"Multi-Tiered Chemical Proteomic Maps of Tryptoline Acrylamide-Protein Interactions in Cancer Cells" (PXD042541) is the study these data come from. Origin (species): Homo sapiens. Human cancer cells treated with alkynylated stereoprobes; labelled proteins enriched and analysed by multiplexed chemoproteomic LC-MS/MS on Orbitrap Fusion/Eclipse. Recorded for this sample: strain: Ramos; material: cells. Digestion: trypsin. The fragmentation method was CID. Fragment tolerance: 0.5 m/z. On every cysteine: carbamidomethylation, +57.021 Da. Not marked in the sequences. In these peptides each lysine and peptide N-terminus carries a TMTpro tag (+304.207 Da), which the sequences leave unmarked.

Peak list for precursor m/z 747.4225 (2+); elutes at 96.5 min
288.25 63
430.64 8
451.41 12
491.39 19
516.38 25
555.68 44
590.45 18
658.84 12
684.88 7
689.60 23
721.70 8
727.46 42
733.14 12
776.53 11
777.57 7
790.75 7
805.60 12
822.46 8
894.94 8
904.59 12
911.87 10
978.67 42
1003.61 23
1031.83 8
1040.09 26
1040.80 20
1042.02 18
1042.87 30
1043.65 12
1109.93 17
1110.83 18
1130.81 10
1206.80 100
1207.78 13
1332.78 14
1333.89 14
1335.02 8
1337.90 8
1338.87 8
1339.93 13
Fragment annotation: 288.25 y2 | 516.38 y4 | 805.60 y7 | 904.59 y8 | 1003.61 y9 | 491.39 b1 | 590.45 b2 | 689.60 b3 | 776.53 b4 | 978.67 b6 | 1206.80 b8 | 1207.78 b8 iso1
Proposed peptide: WVVSSDLDLR, 99%
PTMs: only the fixed ones | Share of listed intensity explained: 47% | Bonds covered: 6 of 9 | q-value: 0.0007 | Protein's organism: Homo sapiens | Measured neutral mass: 1492.830 Da